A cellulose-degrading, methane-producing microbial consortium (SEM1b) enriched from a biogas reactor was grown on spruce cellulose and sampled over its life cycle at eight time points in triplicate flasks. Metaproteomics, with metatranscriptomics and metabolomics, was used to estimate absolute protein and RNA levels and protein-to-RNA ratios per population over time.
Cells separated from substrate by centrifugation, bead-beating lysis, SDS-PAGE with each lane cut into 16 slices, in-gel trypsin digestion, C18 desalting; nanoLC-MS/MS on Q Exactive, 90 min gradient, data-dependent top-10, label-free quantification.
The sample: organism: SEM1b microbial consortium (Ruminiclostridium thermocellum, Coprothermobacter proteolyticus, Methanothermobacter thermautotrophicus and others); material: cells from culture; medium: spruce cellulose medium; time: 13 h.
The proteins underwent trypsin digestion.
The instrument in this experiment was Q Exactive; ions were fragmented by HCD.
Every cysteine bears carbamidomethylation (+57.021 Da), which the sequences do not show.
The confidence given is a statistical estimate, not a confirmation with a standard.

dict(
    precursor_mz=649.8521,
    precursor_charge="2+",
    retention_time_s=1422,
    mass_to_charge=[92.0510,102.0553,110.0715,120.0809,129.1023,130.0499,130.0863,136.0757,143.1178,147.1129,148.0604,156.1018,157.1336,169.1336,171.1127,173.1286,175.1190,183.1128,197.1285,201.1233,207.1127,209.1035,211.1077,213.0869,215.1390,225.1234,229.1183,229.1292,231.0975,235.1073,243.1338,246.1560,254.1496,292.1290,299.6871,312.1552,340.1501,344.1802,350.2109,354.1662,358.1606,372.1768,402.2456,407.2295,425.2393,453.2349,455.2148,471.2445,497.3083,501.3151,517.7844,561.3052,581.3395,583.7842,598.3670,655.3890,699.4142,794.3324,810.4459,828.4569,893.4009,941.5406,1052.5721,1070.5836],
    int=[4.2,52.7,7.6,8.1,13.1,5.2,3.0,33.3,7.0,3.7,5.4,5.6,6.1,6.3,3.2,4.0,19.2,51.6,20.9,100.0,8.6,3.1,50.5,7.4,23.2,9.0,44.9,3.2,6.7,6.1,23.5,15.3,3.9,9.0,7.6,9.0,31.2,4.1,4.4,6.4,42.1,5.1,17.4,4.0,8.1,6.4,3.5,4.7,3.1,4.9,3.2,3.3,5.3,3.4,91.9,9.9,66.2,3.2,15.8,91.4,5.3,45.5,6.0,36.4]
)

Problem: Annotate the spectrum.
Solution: y1 +R = 175.1190, y2 +A = 246.1560, y4 +GV = 402.2456, y5 +V = 501.3151, y6 +P = 598.3670, y6²⁺ = 299.6871, y7 +T = 699.4142, y7²⁺ = 350.2109, y8 +E = 828.4569, y9 +I = 941.5406, y10 +E = 1070.5836, b2 +EV = 229.1183, b3 +E = 358.1606, b4 +I = 471.2445, y2-NH3 = 229.1292, y6-NH3 = 581.3395, y8-H2O = 810.4459, y10-H2O = 1052.5721, b2-H2O = 211.1077, b3-H2O = 340.1501, b4-H2O = 453.2349, a1 = 102.0553, a2 = 201.1233, internal VA-CO = 143.1178, internal PV-CO = 169.1336, internal VA = 171.1127, internal PV = 197.1285, internal ET-H2O = 213.0869, internal EI-CO = 215.1390, internal EI-H2O = 225.1234, internal ET = 231.0975, internal EI = 243.1338, internal PVG = 254.1496, internal IET = 344.1802, internal EIE-H2O = 354.1662, internal EIE = 372.1768

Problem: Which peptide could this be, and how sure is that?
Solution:
* EVEIETPVGVAR	0.99

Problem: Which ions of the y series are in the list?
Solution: y1, y2, y4, y5, y6, y7, y8, y9 and y10.

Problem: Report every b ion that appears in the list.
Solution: b2, b3 and b4.

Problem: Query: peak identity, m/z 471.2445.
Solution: For m/z 471.2445, the assignment is b4: the first 4 residues (EVEI), charge 1+.